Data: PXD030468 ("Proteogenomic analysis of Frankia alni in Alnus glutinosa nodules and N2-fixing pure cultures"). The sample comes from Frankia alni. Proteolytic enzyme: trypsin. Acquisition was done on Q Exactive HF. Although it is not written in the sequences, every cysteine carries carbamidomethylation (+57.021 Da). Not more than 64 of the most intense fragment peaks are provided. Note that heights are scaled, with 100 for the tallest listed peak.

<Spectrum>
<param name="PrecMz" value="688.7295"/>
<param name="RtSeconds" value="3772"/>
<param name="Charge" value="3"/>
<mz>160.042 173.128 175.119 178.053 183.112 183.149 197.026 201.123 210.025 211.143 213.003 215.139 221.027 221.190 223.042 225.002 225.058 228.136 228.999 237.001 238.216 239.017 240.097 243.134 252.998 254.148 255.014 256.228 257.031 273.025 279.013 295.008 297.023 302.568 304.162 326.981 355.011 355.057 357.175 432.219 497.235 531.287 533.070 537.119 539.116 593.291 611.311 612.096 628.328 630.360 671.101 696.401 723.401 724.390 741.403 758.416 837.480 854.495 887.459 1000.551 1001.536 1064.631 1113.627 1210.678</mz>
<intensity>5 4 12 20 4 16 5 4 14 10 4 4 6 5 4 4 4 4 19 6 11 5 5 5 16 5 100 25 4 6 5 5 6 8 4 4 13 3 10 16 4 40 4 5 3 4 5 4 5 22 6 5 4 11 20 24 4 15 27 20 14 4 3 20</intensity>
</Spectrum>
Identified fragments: 175.119 (y1), 304.162 (y2), 432.219 (y3), 531.287 (y4), 630.360 (y5), 758.416 (y6), 887.459 (y7), 1000.551 (y8), 1113.627 (y9), 1210.678 (y10), 201.123 (b2), 628.328 (b6), 741.403 (b7), 854.495 (b8), 1064.631 (b10), 183.112 (b2-H2O), 254.148 (b3-H2O), 611.311 (b6-NH3), 723.401 (b7-H2O), 724.390 (b7-NH3), 837.480 (b8-NH3), 173.128 (a2), 357.175 (internal-LNE)
Leading candidate: ISALNEILPILEQVVQER 0.99
Formula: C92H158N24O29
Precursor mass error: +1.9 ppm
Explained intensity: 41%
Measured neutral mass: 2063.167 Da
Stretches of unproven order: I1-S2, A3-E6